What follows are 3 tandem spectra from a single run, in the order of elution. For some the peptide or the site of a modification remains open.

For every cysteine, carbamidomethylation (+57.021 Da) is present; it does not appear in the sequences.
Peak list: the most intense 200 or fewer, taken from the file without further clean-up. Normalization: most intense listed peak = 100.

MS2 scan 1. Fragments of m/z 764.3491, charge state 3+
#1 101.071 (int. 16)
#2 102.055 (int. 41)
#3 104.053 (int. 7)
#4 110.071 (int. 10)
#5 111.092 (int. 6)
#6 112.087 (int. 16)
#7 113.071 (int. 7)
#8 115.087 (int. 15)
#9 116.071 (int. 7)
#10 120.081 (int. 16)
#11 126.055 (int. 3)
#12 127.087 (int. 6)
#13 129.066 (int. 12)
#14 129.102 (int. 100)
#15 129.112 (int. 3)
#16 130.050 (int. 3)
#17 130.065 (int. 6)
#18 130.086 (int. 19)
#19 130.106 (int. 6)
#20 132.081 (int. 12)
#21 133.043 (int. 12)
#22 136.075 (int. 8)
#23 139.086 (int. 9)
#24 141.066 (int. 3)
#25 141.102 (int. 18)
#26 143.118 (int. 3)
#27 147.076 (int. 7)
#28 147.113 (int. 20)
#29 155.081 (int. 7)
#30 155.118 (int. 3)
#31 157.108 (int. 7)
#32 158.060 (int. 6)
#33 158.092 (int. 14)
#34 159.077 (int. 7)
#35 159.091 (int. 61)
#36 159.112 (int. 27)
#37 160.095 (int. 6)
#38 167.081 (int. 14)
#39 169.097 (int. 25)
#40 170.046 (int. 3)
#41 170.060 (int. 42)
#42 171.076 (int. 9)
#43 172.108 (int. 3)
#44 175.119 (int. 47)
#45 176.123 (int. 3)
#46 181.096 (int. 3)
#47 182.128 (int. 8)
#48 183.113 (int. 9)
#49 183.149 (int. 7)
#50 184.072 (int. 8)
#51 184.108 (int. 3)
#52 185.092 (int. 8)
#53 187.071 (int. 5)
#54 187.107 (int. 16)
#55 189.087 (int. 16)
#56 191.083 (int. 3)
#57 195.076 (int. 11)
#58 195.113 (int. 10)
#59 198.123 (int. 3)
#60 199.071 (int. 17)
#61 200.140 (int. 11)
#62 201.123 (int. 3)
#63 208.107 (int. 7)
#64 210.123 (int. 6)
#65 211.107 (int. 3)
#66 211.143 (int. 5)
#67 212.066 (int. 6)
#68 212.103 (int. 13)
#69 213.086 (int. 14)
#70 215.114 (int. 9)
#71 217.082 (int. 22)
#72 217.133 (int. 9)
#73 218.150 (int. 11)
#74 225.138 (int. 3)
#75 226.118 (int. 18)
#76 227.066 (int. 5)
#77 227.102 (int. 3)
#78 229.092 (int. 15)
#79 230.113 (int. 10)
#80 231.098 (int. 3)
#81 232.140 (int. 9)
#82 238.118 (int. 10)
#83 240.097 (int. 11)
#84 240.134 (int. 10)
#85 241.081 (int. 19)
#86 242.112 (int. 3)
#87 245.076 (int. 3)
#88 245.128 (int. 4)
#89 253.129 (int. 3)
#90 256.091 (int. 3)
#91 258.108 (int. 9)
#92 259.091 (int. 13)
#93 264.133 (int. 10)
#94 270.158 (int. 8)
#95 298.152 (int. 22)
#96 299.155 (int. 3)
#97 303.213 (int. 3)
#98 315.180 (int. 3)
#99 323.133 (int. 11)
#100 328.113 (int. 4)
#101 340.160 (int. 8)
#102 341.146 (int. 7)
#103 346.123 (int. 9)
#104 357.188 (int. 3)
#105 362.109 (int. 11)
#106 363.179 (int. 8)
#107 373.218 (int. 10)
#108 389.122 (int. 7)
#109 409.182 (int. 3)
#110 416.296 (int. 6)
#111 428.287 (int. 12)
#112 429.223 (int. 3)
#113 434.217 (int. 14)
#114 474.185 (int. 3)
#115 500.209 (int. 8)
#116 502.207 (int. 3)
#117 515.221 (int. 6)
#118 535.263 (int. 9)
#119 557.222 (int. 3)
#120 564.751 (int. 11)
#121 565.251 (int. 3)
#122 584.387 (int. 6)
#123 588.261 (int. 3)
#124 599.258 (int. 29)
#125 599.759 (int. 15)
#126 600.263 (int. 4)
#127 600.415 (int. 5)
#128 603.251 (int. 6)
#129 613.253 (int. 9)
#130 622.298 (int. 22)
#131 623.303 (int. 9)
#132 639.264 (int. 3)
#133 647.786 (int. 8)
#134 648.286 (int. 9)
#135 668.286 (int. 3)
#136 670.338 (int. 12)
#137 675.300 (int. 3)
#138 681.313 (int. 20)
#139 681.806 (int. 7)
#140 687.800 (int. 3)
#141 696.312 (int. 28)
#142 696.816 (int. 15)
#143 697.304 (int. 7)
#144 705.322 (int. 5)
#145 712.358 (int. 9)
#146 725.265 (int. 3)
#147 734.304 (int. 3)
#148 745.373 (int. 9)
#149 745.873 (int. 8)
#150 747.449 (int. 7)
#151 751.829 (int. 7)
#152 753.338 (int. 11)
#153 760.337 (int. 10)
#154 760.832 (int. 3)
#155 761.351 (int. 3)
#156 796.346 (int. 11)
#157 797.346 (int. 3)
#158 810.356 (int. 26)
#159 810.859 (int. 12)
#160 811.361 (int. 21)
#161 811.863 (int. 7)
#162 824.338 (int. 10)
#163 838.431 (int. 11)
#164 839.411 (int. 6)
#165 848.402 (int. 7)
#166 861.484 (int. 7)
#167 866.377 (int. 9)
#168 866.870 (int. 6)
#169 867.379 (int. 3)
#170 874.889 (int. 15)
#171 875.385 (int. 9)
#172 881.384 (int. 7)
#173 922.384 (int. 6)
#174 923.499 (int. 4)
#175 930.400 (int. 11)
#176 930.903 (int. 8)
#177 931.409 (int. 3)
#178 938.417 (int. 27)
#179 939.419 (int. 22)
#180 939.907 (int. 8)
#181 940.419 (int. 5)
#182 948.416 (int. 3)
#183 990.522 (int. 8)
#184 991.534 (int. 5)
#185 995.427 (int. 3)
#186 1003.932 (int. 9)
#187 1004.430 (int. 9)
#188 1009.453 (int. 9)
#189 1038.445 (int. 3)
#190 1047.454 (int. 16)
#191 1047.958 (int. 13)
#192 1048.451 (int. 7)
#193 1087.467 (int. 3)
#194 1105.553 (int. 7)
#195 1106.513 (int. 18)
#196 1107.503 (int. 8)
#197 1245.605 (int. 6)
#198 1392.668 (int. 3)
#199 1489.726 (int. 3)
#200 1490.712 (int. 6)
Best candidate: WKNNCPFS(ph)ADENYRPLAK selected as M+1, probability 55%; else WKNN(deam)CPFS(ph)ADENYRPLAK, probability 5%; else WKN(deam)NCPFS(ph)ADENYRPLAK, probability 5%; else another sequence or form, probability 35%
Annotated peaks, taking the likeliest candidate:
  102.055 immonium E
  112.087 immonium R-NH3
  120.081 immonium F
  129.102 y1-H2O+
  129.112 immonium R
  130.086 y1-NH3+
  133.043 immonium C(cam)
  136.075 immonium Y
  147.113 y1+
  158.092 b2++
  159.091 immonium W
  160.095 immonium W iso1
  201.123 y2-NH3+
  215.114 b3++
  218.150 y2+
  298.152 b2-NH3+
  299.155 b2-NH3+ iso1
  315.180 b2+
  428.287 y4+
  429.223 b3+
  584.387 y5+
  745.373 y13-H3PO4++
  745.873 y13-H3PO4++ iso1
  747.449 y6+
  861.484 y7+
  922.384 y15-H2O++
  930.400 b7-NH3+
  931.409 b7-NH3+ iso1
  990.522 y8+
  991.534 y8+ iso1
  1087.467 b9-H3PO4+
  1105.553 y9+
  1245.605 y11-H3PO4+
  1392.668 y12-H3PO4+
  1489.726 y13-H3PO4+

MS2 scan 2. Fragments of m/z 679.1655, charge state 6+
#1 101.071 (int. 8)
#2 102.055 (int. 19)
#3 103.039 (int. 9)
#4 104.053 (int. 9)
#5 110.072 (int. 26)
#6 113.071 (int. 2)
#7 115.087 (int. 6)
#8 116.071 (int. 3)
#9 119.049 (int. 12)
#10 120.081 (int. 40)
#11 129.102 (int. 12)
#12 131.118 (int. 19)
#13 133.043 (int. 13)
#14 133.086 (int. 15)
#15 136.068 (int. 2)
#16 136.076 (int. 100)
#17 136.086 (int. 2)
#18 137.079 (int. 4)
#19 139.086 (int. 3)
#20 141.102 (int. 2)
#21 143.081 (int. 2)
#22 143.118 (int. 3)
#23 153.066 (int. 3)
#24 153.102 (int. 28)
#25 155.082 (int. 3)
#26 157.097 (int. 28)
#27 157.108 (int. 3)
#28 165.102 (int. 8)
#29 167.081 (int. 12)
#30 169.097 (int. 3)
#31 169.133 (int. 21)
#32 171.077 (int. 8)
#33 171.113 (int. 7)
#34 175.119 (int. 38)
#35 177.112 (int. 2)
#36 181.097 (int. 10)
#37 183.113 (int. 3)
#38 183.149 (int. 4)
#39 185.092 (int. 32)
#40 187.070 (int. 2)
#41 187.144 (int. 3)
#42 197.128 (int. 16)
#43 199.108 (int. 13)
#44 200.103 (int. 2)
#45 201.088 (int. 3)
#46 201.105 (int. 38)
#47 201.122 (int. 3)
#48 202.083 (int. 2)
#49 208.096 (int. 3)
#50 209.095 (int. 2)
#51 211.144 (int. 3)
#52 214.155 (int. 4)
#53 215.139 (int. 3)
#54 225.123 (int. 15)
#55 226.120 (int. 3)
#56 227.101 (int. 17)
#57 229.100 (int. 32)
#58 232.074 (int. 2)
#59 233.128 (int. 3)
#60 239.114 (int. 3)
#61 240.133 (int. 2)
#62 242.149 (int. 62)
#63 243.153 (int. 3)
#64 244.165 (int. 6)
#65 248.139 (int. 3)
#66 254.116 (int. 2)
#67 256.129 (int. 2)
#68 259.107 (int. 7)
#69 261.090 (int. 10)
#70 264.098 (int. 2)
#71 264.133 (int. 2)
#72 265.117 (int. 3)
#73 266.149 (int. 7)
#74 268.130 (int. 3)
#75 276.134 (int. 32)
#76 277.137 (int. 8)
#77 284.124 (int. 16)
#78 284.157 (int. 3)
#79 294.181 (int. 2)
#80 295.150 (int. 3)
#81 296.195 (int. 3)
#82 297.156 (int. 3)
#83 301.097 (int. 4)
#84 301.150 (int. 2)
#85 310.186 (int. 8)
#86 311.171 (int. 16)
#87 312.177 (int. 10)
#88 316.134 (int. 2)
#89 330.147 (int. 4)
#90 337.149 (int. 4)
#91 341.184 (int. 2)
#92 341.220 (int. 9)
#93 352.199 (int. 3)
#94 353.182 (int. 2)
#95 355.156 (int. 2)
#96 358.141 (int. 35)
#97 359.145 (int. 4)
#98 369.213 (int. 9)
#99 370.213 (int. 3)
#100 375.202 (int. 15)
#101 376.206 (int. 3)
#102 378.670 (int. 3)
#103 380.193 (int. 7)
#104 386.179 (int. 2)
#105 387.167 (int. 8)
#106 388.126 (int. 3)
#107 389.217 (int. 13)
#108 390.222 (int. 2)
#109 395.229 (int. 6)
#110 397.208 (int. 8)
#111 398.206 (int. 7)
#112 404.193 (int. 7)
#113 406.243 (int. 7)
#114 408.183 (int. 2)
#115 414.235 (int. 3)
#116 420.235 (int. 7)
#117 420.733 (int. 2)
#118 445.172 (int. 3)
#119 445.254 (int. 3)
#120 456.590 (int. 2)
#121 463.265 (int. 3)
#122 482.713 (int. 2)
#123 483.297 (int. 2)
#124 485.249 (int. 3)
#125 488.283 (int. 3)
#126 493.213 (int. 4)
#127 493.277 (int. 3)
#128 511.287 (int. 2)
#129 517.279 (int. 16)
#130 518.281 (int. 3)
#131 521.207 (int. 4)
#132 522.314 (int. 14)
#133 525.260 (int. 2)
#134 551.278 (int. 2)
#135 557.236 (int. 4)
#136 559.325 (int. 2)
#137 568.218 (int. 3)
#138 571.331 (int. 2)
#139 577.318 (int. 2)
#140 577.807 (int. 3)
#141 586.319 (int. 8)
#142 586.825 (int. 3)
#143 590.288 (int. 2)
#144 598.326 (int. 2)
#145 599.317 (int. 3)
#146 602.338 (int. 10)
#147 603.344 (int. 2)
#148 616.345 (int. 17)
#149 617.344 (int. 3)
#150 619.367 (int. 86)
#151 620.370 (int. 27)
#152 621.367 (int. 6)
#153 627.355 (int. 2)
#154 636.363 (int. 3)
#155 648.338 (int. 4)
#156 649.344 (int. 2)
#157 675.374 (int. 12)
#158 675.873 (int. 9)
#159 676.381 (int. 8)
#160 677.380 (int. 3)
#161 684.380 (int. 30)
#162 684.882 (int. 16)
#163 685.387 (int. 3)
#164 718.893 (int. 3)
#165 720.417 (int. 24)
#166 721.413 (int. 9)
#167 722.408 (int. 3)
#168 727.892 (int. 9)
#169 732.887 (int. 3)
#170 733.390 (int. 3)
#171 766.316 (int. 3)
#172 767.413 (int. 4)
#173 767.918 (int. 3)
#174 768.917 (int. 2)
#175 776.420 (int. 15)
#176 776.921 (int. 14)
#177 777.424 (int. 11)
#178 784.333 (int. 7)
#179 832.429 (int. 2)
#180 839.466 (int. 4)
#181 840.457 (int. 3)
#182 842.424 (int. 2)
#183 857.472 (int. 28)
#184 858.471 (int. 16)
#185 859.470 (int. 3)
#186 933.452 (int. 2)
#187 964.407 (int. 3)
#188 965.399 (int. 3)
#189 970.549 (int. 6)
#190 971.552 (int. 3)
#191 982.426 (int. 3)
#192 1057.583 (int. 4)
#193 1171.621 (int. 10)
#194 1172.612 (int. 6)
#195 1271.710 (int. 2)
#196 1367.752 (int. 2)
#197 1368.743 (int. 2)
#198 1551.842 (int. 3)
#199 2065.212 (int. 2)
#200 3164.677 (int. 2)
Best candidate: LQFQVPEGLCASS(ph)PTLTSPMEYPSPVNSLHTPPLHR selected as M+2, probability 30%; else LQFQVPEGLCASSPTLTS(ph)PMEYPSPVNSLHTPPLHR selected as M+2, probability 25%; else LQFQVPEGLCASSPTLTSPMEY(ph)PSPVNSLHTPPLHR selected as M+2, probability 15%; else LQFQVPEGLCAS(ph)SPTLTSPMEYPSPVNSLHTPPLHR selected as M+2, probability 10%; else another sequence or form, probability 20%
Annotated peaks, taking the likeliest candidate:
  101.071 immonium Q
  102.055 immonium E
  104.053 immonium M
  110.072 immonium H
  120.081 immonium F
  133.043 immonium C(cam)
  136.076 immonium Y
  137.079 immonium Y iso1
  143.118 GL-CO internal
  157.097 SP-CO internal
  157.108 y1-H2O+
  167.081 SP-H2O internal
  169.133 VP-CO internal
  171.113 GL internal
  175.119 y1+
  181.097 PT-H2O internal
  183.113 SL-H2O internal
  183.149 PL-CO internal
  185.092 SP internal
  187.070 EG internal
  187.144 TL-CO internal
  197.128 VP internal
  199.108 PT internal
  201.105 PM-CO internal
  201.122 SL internal
  202.083 NS internal
  211.144 PL internal
  214.155 a2+
  215.139 TL internal
  225.123 b2-NH3+
  227.101 PE internal
  229.100 PM internal
  232.074 CA internal
  239.114 HT internal
  242.149 b2+
  243.153 b2+ iso1
  248.139 QF-CO internal
  261.090 ME internal
  276.134 QF internal
  277.137 QF internal iso1
  284.124 PEG internal
  295.150 y2-NH3+
  301.150 VNS internal
  310.186 y5++
  311.171 PVN internal
  316.134 SPM internal
  352.199 y6-NH3++
  358.141 PME internal
  359.145 PME internal iso1
  375.202 FQV internal
  376.206 FQV internal iso1
  389.217 b3+
  390.222 b3+ iso1
  397.208 PEGL internal
  398.206 SPVN internal
  404.193 QFQ internal
  414.235 VNSL internal
  420.235 y7-H2O++
  420.733 y7-H2O++ iso1
  445.172 SPME internal
  445.254 PPLH internal
  456.590 y12+++
  511.287 PVNSL internal
  517.279 b4+
  518.281 b4+ iso1
  521.207 PMEY internal
  522.314 y4+
  557.236 PEGLC internal
  577.318 y10-H2O++
  577.807 y10-NH3++
  586.319 y10++
  586.825 y10++ iso1
  599.317 b5-NH3+
  602.338 y5-NH3+
  603.344 y5-NH3+ iso1
  616.345 b5+
  617.344 b5+ iso1
  619.367 y5+
  620.370 y5+ iso1
  675.374 y12-H2O++
  675.873 y12-H2O++ iso1
  676.381 y12-H2O++ iso2
  684.380 y12++
  684.882 y12++ iso1
  685.387 y12++ iso2
  718.893 y13-H2O++
  720.417 y6+
  727.892 y13++
  767.413 y14-H2O++
  767.918 y14-H2O++ iso1
  776.420 y14++
  776.921 y14++ iso1
  777.424 y14++ iso2
  839.466 y7-H2O+
  857.472 y7+
  858.471 y7+ iso1
  859.470 y7+ iso2
  970.549 y8+
  971.552 y8+ iso1
  1057.583 y9+
  1171.621 y10+
  1367.752 y12+
  1551.842 y14+

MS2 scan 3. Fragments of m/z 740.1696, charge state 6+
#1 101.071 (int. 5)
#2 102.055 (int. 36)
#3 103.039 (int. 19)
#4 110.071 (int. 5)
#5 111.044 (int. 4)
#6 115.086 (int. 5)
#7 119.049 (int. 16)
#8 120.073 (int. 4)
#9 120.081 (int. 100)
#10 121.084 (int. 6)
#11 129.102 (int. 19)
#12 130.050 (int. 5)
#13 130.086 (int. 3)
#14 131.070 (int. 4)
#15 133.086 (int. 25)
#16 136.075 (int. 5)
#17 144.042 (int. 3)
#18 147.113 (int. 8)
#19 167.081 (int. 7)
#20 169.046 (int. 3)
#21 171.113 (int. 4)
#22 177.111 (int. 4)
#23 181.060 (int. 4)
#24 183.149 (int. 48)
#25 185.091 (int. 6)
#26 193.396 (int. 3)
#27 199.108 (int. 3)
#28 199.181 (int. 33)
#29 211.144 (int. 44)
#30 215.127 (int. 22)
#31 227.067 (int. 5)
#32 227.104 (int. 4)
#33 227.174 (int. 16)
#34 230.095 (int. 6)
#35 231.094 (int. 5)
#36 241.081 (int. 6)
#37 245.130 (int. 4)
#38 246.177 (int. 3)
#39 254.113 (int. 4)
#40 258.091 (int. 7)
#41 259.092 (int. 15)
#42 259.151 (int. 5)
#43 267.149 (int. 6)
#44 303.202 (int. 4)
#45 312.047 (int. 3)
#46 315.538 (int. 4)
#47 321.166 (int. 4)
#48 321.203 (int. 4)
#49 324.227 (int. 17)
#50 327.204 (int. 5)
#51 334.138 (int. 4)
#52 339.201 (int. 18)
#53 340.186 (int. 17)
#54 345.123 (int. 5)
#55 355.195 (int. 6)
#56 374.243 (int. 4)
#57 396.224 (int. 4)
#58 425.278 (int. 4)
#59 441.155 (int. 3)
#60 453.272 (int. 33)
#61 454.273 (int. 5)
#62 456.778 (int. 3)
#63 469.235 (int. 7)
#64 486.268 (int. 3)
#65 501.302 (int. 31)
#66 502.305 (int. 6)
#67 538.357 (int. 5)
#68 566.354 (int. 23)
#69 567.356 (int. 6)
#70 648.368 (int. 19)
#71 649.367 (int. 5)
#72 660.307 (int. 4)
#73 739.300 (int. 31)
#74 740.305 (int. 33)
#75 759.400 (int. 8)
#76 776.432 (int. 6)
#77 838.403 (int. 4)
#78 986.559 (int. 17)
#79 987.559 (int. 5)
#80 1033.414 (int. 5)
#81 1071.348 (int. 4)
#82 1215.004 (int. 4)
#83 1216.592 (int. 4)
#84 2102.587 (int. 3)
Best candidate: IIPLLELPS(ph)VSEDDSEEEFFDAPCS(ph)PLEEPLQFPTGVK selected as M+2, probability 25%; else IIPLLELPSVS(ph)EDDSEEEFFDAPCS(ph)PLEEPLQFPTGVK selected as M+2, probability 15%; else IIPLLELPSVSEDDS(ph)EEEFFDAPCS(ph)PLEEPLQFPTGVK selected as M+2, probability 10%; else another sequence or form, probability 50%
Annotated peaks, taking the likeliest candidate:
  101.071 immonium Q
  102.055 immonium E
  120.081 immonium F
  121.084 immonium F iso1
  129.102 y1-H2O+
  130.086 y1-NH3+
  147.113 y1+
  199.181 a2+
  227.174 b2+
  246.177 y2+
  303.202 y3+
  324.227 b3+
  334.138 FDA internal
  339.201 PLQ internal
  340.186 ELP internal
  355.195 PTGV internal
  453.272 PLLE internal
  454.273 PLLE internal iso1
  486.268 PLQF internal
  501.302 y5+
  502.305 y5+ iso1
  566.354 PLLEL internal
  567.356 PLLEL internal iso1
  648.368 y6+
  649.367 y6+ iso1
  759.400 y7-NH3+
  776.432 y7+
  986.559 y9+
  987.559 y9+ iso1

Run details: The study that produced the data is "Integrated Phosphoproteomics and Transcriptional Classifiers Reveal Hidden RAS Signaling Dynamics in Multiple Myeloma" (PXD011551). In terms of species, the sample is from Homo sapiens. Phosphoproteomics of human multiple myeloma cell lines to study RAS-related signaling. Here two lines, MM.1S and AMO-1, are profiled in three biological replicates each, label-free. Conditions of this sample: health: multiple myeloma; strain: MM.1S; extract: phosphopeptide enrichment (Fe3+-IMAC). Digestion protease: trypsin. Tandem mass spectra were obtained on Q Exactive Plus by means of HCD fragmentation.